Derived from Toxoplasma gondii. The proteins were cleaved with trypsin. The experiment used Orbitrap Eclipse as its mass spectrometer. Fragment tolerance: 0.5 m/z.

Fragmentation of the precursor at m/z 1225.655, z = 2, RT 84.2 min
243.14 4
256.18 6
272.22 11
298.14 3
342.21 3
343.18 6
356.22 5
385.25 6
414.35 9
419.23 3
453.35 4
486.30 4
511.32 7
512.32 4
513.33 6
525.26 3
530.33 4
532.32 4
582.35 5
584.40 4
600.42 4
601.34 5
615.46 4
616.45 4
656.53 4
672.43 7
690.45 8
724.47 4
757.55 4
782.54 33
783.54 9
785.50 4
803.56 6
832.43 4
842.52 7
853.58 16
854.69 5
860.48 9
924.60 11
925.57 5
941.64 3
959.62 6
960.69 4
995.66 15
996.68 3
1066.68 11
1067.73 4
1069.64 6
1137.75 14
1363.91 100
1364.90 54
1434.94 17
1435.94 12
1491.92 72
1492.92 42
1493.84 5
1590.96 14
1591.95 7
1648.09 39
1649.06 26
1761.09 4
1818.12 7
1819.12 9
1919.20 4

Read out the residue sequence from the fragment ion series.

The precursor ion at m/z 1225.655 carries charge 2+, so its neutral mass is 2449.295 Da.

y series, read from the C-terminus, starting from water plus a proton (19.018):
y2 272.22: +253.20 = tentatively P + R, order unknown
y3 343.18: +70.96 = A
y4 414.35: +71.17 = A
y5 513.33: +98.98 = V
y6 584.40: +71.07 = A
y8 782.54: +198.14 = tentatively P + T, or V + V, order unknown
y9 853.58: +71.04 = A
y10 924.60: +71.02 = A
y11 995.66: +71.06 = A
y12 1066.68: +71.02 = A
y13 1137.75: +71.07 = A
y15 1363.91: +226.16 = tentatively E + P, or L/I + L/I, order unknown
y16 1434.94: +71.03 = A
y17 1491.92: +56.98 = G
y18 1590.96: +99.04 = V
y19 1648.09: +57.13 = G
y20 1761.09: +113.00 = L/I
y21 1818.12: +57.03 = G
y22 1919.20: +101.08 = T
From the last y ion up to MH+: 531.10 = a gap (residues unknown)

Here is the b series, read from the N-terminus and starting from a proton (1.007):
b 256.18: +255.17 = tentatively R + V, order unknown
b 385.25: +129.07 = E
b 532.32: +147.07 = F
b 690.45: +158.13 = tentatively A + S, or G + T, order unknown
b 803.56: +113.11 = L/I
b 860.48: +56.92 = G
b 959.62: +99.14 = V

Result: [gap 255.17]EFTGLGVGA[gap 226.16]AAAAA[gap 198.14]AVAA[gap 253.20], incomplete where a mass is shown. Read L as L or I.

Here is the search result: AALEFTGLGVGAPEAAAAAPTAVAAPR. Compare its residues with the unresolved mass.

The gap of 255.17 is AAL, calculated 255.158.
The gap of 226.16 is PE, calculated 226.095.
The gap of 198.14 is PT, calculated 198.100.
The gap of 253.20 is PR, calculated 253.154.
Peptide mass: 2449.297 Da (calculated).

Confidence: 99%
Annotation: b3 (256.18); y2 (272.22); y3 (343.18); b4 (385.25); y4 (414.35); y5 (513.33); b5 (532.32); y6 (584.40); b6-H2O (615.46); b7-H2O (672.43); b7 (690.45); y8 (782.54); y8 13C (783.54); b8-H2O (785.50); b8 (803.56); b9-H2O (842.52); y9 (853.58); y9 13C (854.69); b9 (860.48); y10 (924.60); y10 13C (925.57); b10-H2O (941.64); b10 (959.62); b10 13C (960.69); y11 (995.66); y11 13C (996.68); y12 (1066.68); y12 13C (1067.73); b12-H2O (1069.64); y13 (1137.75); y15 (1363.91); y15 13C (1364.90); y16 (1434.94); y16 13C (1435.94); y17 (1491.92); y17 13C (1492.92); y18 (1590.96); y18 13C (1591.95); y19 (1648.09); y19 13C (1649.06); y20 (1761.09); y21 (1818.12); y21 13C (1819.12); y22 (1919.20)